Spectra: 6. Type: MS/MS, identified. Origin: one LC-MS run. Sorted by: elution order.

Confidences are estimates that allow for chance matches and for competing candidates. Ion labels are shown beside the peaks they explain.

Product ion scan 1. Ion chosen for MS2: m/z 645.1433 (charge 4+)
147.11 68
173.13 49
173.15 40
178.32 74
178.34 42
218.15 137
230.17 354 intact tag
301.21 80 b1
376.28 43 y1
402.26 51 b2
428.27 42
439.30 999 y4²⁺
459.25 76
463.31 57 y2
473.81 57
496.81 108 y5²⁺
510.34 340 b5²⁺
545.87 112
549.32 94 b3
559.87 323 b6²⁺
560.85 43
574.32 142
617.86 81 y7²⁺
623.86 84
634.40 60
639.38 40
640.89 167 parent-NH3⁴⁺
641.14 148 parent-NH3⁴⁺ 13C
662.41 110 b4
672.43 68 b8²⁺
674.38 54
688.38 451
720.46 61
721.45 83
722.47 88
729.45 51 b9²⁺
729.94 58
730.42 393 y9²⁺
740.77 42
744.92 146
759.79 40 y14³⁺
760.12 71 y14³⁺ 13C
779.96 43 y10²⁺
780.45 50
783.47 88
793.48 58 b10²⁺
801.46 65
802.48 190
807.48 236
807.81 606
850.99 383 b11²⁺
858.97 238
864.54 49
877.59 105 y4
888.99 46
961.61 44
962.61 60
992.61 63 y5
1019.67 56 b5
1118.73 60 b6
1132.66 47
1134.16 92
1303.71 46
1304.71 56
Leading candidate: [+229.1629]-ATFIK[+229.1629]VPQNQN[+0.9840]GK[+229.1629]SK[+229.1629]
Assignment confidence: firm
Modified residues: a TMT 6/10/11-plex tag on the N-terminus, a TMT 6/10/11-plex tag on K5, deamidation on N11, a TMT 6/10/11-plex tag on K13 and a TMT 6/10/11-plex tag on K15; Measured neutral mass: 2576.544 Da

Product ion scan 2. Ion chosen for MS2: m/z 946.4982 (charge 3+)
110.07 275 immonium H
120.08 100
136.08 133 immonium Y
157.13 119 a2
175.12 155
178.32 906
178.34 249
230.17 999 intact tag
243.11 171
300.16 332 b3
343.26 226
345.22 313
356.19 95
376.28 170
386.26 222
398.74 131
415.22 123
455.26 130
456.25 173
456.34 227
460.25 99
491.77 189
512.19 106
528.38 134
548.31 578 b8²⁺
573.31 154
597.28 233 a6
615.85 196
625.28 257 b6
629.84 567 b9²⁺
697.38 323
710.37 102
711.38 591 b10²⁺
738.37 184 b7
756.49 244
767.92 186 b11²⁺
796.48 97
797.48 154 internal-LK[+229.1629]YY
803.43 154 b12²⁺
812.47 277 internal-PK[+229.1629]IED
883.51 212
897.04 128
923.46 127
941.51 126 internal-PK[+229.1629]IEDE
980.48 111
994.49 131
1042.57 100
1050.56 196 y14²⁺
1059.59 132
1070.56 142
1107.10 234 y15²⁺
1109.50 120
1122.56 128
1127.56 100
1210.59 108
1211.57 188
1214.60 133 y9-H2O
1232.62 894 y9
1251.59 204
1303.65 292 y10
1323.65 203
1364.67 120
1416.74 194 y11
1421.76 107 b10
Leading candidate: IADMGHLK[+229.1629]YYLAPK[+229.1629]IEDEEGS
Assignment confidence: good
Modified residues: a TMT 6/10/11-plex tag on K8 and a TMT 6/10/11-plex tag on K14; Measured neutral mass: 2836.473 Da

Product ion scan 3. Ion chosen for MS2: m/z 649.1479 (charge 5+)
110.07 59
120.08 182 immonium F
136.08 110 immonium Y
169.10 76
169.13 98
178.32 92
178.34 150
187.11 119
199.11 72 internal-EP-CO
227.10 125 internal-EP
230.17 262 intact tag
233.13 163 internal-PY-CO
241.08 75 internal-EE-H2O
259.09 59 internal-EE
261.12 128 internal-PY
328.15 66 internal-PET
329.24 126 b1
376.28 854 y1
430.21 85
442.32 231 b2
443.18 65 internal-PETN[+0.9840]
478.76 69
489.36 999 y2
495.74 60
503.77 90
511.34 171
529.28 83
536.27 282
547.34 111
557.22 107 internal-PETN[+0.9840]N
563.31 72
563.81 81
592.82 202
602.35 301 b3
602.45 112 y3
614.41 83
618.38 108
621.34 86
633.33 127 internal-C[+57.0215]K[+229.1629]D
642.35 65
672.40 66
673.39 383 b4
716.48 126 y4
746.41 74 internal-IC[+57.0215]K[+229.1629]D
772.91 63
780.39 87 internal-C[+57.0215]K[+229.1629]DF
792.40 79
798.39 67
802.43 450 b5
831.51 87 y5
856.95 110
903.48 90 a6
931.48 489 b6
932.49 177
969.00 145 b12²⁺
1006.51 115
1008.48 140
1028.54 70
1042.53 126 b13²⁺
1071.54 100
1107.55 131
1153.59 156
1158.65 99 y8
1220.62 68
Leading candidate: [+229.1629]-VIC[+57.0215]AEEPYIC[+57.0215]K[+229.1629]DFPETN[+0.9840]NILK[+229.1629]
Assignment confidence: good
Modified residues: a TMT 6/10/11-plex tag on the N-terminus, carbamidomethylation on C3, carbamidomethylation on C10, a TMT 6/10/11-plex tag on K11, deamidation on N17 and a TMT 6/10/11-plex tag on K21; Measured neutral mass: 3240.703 Da

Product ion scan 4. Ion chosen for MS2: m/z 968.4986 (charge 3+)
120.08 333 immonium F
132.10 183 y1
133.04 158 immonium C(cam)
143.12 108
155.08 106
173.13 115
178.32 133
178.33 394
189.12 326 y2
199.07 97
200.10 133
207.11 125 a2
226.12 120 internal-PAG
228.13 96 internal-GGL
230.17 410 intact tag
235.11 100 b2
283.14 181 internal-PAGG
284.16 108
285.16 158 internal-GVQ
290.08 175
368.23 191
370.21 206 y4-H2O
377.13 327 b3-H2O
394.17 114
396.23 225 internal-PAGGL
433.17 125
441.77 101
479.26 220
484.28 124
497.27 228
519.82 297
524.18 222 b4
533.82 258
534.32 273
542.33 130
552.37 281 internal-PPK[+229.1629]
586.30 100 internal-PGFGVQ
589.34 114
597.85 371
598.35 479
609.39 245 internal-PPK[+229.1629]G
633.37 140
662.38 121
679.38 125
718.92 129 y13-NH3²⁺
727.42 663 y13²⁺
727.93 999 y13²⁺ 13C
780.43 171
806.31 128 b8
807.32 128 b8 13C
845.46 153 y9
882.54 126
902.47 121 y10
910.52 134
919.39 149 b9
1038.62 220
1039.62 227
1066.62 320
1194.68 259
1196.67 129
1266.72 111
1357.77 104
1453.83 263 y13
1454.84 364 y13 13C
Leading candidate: FSC[+57.0215]EPAGGLTSLTEPPK[+229.1629]GPGFGVQAGL
Assignment confidence: good
Modified residues: carbamidomethylation on C3 and a TMT 6/10/11-plex tag on K17; Measured neutral mass: 2902.474 Da

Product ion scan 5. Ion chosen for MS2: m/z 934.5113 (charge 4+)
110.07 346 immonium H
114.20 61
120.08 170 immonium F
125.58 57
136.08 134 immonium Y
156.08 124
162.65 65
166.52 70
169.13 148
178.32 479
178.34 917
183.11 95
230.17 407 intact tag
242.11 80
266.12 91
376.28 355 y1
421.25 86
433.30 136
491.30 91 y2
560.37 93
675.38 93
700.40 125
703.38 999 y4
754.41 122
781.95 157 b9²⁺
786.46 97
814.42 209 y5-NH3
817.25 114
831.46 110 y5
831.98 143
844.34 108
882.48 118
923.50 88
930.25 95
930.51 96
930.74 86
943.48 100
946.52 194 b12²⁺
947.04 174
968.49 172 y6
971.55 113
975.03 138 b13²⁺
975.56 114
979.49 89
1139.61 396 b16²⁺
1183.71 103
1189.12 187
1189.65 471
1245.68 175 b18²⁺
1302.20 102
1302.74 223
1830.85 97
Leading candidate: [+229.1629]-EQILEEFSK[+229.1629]VTEGLTDVILYHQPDDK[+229.1629] selected as M+1
Assignment confidence: good
Modified residues: a TMT 6/10/11-plex tag on the N-terminus, a TMT 6/10/11-plex tag on K9 and a TMT 6/10/11-plex tag on K26; Measured neutral mass: 3734.016 Da (M+1 peak)

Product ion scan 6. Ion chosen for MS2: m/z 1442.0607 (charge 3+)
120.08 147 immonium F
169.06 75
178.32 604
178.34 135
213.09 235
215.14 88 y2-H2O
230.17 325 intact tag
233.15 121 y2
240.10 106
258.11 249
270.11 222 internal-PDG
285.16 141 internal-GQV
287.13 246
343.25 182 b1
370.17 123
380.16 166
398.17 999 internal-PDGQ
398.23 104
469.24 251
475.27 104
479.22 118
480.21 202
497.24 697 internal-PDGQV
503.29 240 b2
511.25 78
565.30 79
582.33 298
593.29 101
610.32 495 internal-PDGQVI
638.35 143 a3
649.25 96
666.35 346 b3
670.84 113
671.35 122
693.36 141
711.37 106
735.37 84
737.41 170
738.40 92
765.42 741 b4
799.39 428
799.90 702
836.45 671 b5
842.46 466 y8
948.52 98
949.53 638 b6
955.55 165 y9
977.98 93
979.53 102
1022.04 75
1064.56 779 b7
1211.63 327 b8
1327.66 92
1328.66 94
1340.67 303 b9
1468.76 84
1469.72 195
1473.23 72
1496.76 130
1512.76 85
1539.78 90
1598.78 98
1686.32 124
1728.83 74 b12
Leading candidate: [+229.1629]-LC[+57.0215]YVALDFEQEMATAASSSSLEK[+229.1629]SYELPDGQVITI
Assignment confidence: good
Modified residues: a TMT 6/10/11-plex tag on the N-terminus, carbamidomethylation on C2 and a TMT 6/10/11-plex tag on K23; Measured neutral mass: 4323.160 Da; Termini: one end was not made by the enzyme

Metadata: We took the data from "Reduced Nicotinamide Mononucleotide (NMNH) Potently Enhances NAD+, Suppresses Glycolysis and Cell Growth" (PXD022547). The sample was obtained from Homo sapiens. Recorded for this sample: material: cultured cells. Digested with trypsin. Fragmentation was carried out by HCD, with Orbitrap Fusion Lumos as the instrument.